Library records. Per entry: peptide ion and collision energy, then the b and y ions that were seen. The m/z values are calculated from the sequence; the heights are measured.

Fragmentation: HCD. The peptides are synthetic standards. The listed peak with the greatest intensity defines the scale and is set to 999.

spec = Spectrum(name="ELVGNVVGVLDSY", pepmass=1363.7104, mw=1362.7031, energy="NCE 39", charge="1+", peak_list=[
    (182.081, 158, "y1"),
    (243.134, 999, "b2"),
    (269.113, 228, "y2"),
    (384.140, 24, "y3"),
    (399.224, 341, "b4"),
    (497.224, 12, "y4"),
    (513.267, 274, "b5"),
    (612.335, 190, "b6"),
    (711.404, 9, "b7"),
    (768.425, 30, "b8")
])

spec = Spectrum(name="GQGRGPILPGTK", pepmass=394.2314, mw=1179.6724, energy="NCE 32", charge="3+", peak_list=[
    (147.113, 134, "y1"),
    (186.087, 77, "b2"),
    (201.621, 246, "y4++"),
    (248.160, 195, "y2"),
    (258.163, 5, "y5++"),
    (277.146, 10, "b6++"),
    (305.182, 254, "y3"),
    (333.688, 12, "b7++"),
    (399.210, 43, "b4"),
    (402.235, 999, "y4"),
    (456.231, 45, "b5"),
    (469.793, 5, "y9++"),
    (498.303, 323, "y10++"),
    (515.319, 124, "y5"),
    (553.284, 25, "b6"),
    (562.333, 4, "y11++"),
    (628.403, 18, "y6"),
    (666.368, 364, "b7"),
    (725.456, 7, "y7"),
    (779.452, 46, "b8"),
    (782.477, 10, "y8")
])

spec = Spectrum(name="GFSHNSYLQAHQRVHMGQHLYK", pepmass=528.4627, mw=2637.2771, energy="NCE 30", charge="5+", peak_list=[
    (147.113, 848, "y1"),
    (205.097, 250, "b2"),
    (310.176, 794, "y2"),
    (423.260, 182, "y3"),
    (466.247, 196, "y11+++"),
    (507.253, 325, "y8++"),
    (509.580, 172, "b13+++"),
    (511.933, 628, "y12+++"),
    (535.612, 886, "y13+++"),
    (578.299, 525, "y14+++"),
    (588.289, 290, "b15+++"),
    (615.993, 999, "y15+++"),
    (630.263, 412, "b6"),
    (634.838, 237, "y10++"),
    (670.348, 290, "y16+++"),
    (698.867, 422, "y11++"),
    (699.358, 605, "y17+++"),
    (737.373, 332, "y18+++"),
    (745.399, 278, "y6"),
    (767.396, 390, "y12++"),
    (793.326, 613, "b7"),
    (802.915, 406, "y13++")
])

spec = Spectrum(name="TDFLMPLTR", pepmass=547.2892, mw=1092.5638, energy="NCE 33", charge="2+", peak_list=[
    (175.119, 100, "y1"),
    (217.082, 359, "b2"),
    (243.655, 23, "y4++"),
    (276.167, 22, "y2"),
    (309.176, 18, "y5++"),
    (364.150, 424, "b3"),
    (477.234, 64, "b4"),
    (486.303, 999, "y4"),
    (617.344, 835, "y5"),
    (730.428, 534, "y6"),
    (877.496, 401, "y7"),
    (992.523, 53, "y8")
])

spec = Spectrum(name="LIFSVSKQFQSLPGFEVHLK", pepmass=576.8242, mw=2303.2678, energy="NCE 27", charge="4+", peak_list=[
    (147.113, 53, "y1"),
    (227.175, 371, "b2"),
    (260.197, 30, "y2"),
    (374.244, 36, "b3"),
    (386.721, 20, "y6++"),
    (397.256, 32, "y3"),
    (461.276, 14, "b4"),
    (463.758, 889, "y8++"),
    (496.324, 36, "y4"),
    (553.307, 14, "y14+++"),
    (563.816, 27, "y10++"),
    (615.340, 29, "y16+++"),
    (625.367, 49, "y5"),
    (627.846, 14, "y11++"),
    (633.348, 42, "b11++"),
    (644.351, 35, "y17+++"),
    (693.374, 75, "y18+++"),
    (772.435, 74, "y6"),
    (829.457, 121, "y7"),
    (872.973, 46, "y15++"),
    (922.507, 25, "y16++"),
    (926.509, 999, "y8"),
    (966.023, 44, "y17++"),
    (1126.625, 29, "y10")
])

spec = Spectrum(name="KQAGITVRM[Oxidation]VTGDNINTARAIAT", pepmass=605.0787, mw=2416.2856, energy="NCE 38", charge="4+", peak_list=[
    (120.066, 999, "y1"),
    (191.103, 279, "y2"),
    (257.161, 153, "b2"),
    (328.198, 92, "b3"),
    (352.208, 39, "y7++"),
    (385.219, 88, "b4"),
    (401.229, 55, "b11+++"),
    (427.764, 45, "b8++"),
    (498.303, 108, "b5"),
    (501.282, 38, "b9++"),
    (531.325, 84, "y5"),
    (550.816, 159, "b10++"),
    (599.351, 134, "b6"),
    (601.340, 151, "b11++"),
    (602.362, 315, "y6"),
    (629.850, 72, "b12++"),
    (678.365, 63, "y19+++"),
    (681.697, 58, "b19+++"),
    (687.364, 478, "b13++"),
    (703.410, 478, "y7"),
    (705.376, 100, "b20+++"),
    (744.385, 748, "b14++"),
    (817.453, 982, "y8")
])

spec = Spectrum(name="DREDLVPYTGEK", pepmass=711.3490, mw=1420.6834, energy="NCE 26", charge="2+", peak_list=[
    (147.113, 148, "y1"),
    (272.135, 33, "b2"),
    (276.155, 49, "y2"),
    (333.177, 171, "y3"),
    (401.178, 37, "b3"),
    (413.209, 24, "b7++"),
    (434.225, 197, "y4"),
    (516.205, 218, "b4"),
    (545.264, 8, "b9++"),
    (597.288, 22, "y5"),
    (629.289, 114, "b5"),
    (638.296, 7, "b11++"),
    (653.836, 732, "y11++"),
    (694.341, 955, "y6"),
    (728.357, 999, "b6"),
    (793.409, 50, "y7"),
    (825.410, 26, "b7"),
    (906.493, 138, "y8"),
    (988.473, 132, "b8"),
    (1021.520, 11, "y9"),
    (1089.521, 95, "b9"),
    (1146.543, 67, "b10"),
    (1150.563, 32, "y10"),
    (1275.585, 172, "b11")
])